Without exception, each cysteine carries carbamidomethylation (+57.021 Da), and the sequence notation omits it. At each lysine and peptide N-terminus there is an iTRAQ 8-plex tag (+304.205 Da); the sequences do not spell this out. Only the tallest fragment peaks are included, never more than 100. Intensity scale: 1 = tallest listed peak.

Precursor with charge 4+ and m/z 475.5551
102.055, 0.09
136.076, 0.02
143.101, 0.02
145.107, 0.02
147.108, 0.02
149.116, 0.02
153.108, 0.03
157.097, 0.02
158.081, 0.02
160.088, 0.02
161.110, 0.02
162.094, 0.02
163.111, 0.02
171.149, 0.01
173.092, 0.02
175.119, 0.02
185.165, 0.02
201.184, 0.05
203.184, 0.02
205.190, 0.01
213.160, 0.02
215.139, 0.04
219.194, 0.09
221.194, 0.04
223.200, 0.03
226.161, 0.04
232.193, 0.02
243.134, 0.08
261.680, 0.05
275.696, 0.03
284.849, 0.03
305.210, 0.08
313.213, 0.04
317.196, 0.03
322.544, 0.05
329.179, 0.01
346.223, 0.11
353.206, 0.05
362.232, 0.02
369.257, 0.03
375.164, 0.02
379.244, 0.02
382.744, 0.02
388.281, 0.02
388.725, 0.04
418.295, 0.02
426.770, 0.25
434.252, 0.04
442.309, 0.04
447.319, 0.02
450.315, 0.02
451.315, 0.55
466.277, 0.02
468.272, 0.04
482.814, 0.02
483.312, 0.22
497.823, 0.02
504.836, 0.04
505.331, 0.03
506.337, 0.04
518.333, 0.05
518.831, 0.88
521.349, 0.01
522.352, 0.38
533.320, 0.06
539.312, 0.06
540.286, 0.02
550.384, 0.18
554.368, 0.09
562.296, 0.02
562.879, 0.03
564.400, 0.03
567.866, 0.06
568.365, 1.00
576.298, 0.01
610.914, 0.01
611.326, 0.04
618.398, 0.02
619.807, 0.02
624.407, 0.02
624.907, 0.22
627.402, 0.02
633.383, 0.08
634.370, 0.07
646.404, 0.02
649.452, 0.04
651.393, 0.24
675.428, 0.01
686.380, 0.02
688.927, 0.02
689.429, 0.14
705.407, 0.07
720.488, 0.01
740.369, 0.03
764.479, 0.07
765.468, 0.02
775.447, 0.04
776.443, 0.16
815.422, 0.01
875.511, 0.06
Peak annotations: 451.315 y1 | 226.161 y1 2+ | 522.352 y2 | 261.680 y2 2+ | 651.393 y3 | 764.479 y4 | 382.744 y4 2+ | 369.257 b1 2+ | 426.770 b2 2+ | 483.312 b3 2+ | 518.831 b4 2+ | 568.365 b5 2+ | 624.907 b6 2+ | 689.429 b7 2+ | 505.331 y2-NH3 | 633.383 y3-H2O | 634.370 y3-NH3 | 185.165 VI-CO internal | 213.160 VI internal | 215.139 IQ[Deamidated]-CO internal | 243.134 IQ[Deamidated] internal | 305.210 intact tag
Best hit: KDIAVIQ[Deamidated]AK [secure]
PTMs: deamidation on Q7
Elemental formula: C65[13C]21H151N20[15N]3O23
Precursor mass error: -2.9 ppm
Bond coverage: 8 of 8
Protein: Uncharacterized protein (PTTT1_LOCUS34870, A0A8J9SRC8)
Protein positions: 52-60
Organism: Phaeodactylum tricornutum
Residues the ladder does not order: none

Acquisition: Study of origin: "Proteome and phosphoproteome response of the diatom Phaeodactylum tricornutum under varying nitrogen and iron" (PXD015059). Sample from Phaeodactylum tricornutum. Experimental condition: material: cells. The digestion used trypsin. Instrument for these spectra: LTQ Orbitrap Velos.